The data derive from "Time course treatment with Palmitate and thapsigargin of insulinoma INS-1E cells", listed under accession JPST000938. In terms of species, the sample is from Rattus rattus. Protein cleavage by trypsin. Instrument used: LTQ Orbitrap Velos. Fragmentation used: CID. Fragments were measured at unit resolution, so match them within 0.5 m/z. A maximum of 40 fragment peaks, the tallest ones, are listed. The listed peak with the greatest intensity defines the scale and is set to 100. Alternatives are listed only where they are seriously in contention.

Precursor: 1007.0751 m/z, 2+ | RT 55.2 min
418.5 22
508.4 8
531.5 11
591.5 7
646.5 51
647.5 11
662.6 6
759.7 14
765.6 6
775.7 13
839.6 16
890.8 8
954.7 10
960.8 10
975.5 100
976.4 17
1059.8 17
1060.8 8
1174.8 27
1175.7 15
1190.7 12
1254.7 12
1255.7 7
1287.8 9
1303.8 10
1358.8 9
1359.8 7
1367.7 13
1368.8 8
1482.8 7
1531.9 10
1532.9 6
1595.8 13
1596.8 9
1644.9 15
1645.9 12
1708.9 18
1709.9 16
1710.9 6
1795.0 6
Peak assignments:
418.5 b1
508.4 y2
531.5 b2
646.5 b3
647.5 b3 isotope
759.7 b4
839.6 y5
954.7 y6
960.8 b6
1059.8 b7
1060.8 b7 isotope
1174.8 b8
1175.7 b8 isotope
1254.7 y9
1255.7 y9 isotope
1287.8 b9
1358.8 b10
1359.8 b10 isotope
1367.7 y10
1368.8 y10 isotope
1482.8 y11
1595.8 y12
1596.8 y12 isotope
Possible peptides:
- [iTRAQ8plex]-ILDISNVDLAM[Oxidation]GK[iTRAQ8plex] (0.99)
PTMs: an iTRAQ 8-plex tag on the N-terminus, oxidation on M11 and an iTRAQ 8-plex tag on K13
Share of listed intensity explained: 54%
Cleavages seen: 10 of 12
Precursor neutral mass: 2012.136 Da